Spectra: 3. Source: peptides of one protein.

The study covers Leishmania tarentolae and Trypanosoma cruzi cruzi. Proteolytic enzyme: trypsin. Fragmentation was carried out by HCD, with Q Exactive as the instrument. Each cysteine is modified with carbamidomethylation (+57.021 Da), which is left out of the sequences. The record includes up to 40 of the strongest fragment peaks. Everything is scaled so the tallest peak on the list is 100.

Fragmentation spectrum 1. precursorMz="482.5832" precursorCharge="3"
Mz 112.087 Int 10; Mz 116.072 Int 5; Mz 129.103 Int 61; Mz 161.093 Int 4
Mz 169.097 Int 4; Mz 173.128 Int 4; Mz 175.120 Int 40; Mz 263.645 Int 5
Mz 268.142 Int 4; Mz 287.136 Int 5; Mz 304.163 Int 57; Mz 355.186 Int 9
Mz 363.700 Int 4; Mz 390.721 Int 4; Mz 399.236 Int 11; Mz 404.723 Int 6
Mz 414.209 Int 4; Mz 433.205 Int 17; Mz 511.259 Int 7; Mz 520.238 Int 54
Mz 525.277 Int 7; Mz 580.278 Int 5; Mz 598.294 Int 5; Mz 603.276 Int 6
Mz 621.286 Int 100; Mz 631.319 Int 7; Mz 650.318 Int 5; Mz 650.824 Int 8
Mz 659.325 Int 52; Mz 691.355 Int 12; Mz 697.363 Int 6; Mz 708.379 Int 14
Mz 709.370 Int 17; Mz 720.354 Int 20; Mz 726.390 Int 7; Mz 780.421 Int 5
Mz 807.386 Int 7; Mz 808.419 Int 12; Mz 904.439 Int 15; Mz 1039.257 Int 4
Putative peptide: KGAREPSVTSEER
Reliability: 99%
Lower-ranked matches: nothing close
Matched peaks:
imm(R-NH3) 112.09
b2-NH3 169.10
y1 175.12
y2-NH3 287.14
y2 304.16
b7-NH3 2+ 355.19
b7 2+ 363.70
b8-NH3 2+ 404.72
internal GARE 414.21
y3 433.21
y4 520.24
b5-NH3 525.28
y5-H2O 603.28
y5 621.29
y12-H2O 2+ 650.32
y12-H2O 2+ iso1 650.82
y12 2+ 659.33
b7-H2O 708.38
b7-NH3 709.37
y6 720.35
b7 726.39
y7 807.39
y8 904.44

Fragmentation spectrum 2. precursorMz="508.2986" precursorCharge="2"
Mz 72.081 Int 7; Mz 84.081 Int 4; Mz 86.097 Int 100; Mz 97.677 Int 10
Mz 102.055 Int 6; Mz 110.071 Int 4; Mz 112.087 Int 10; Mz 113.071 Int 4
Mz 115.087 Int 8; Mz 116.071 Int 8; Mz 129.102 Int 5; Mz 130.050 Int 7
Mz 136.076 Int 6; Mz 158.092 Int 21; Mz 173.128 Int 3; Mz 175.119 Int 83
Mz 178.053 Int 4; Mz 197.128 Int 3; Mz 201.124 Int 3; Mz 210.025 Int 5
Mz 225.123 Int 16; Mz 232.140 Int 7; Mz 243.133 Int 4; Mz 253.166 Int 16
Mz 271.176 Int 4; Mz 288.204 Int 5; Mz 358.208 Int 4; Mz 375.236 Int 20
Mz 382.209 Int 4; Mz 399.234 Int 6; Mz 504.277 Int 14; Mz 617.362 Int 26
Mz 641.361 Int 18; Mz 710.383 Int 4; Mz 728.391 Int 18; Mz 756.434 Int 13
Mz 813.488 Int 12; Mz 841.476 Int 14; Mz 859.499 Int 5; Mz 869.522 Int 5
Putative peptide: [Acetyl]-SLRLESIR
Reliability: 99%
Lower-ranked matches: nothing close
Matched peaks:
imm(L/I) 86.10
a1 102.06
imm(R-NH3) 112.09
b1 130.05
y1-NH3 158.09
internal SI-CO 173.13
y1 175.12
internal SI 201.12
b2-H2O 225.12
b2 243.13
y2-NH3 271.18
y2 288.20
y3-NH3 358.21
y3 375.24
b3-NH3 382.21
b3 399.23
y4 504.28
y5 617.36
b5 641.36
b6-H2O 710.38
b6 728.39
y6-NH3 756.43
a7 813.49
b7 841.48
y7-NH3 869.52

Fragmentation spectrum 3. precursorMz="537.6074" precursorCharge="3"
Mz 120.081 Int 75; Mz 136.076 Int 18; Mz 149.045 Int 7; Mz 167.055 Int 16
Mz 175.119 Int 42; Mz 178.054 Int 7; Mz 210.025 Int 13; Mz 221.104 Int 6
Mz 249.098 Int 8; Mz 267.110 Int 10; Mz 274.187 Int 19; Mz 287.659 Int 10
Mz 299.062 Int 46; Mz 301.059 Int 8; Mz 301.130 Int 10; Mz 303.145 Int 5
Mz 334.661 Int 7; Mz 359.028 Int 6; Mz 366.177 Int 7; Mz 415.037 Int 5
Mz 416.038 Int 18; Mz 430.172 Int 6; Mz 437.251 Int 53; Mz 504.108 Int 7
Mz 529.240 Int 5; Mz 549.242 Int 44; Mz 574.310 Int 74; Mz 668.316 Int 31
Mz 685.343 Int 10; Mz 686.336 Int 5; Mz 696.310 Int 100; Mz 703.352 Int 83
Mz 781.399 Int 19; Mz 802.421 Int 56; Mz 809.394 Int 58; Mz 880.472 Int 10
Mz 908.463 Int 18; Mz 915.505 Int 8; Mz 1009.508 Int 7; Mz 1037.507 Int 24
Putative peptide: YRDNFLVEHYVR
Reliability: 99%
Lower-ranked matches: nothing close
Matched peaks:
imm(F) 120.08
imm(Y) 136.08
y1 175.12
internal EH-H2O 249.10
internal EH 267.11
y2 274.19
y4 2+ 287.66
internal HY 301.13
b2-NH3 303.15
internal VEH 366.18
internal EHY 430.17
y3 437.25
internal VEHY 529.24
b4 549.24
y4 574.31
a5 668.32
y5-H2O 685.34
b5 696.31
y5 703.35
a6 781.40
y6 802.42
b6 809.39
a7 880.47
b7 908.46
y7 915.51
a8 1009.51
b8 1037.51

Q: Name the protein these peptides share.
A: Fungal lipase-type domain-containing protein (LtaPh_3521900, A0A640KYU5, Leishmania tarentolae).

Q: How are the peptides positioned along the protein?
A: SLRLESIR (2-9), YRDNFLVEHYVR (485-496), KGAREPSVTSEER (525-537).

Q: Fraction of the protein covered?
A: Of the 546 residues in the protein, the peptides cover 33, or 6%.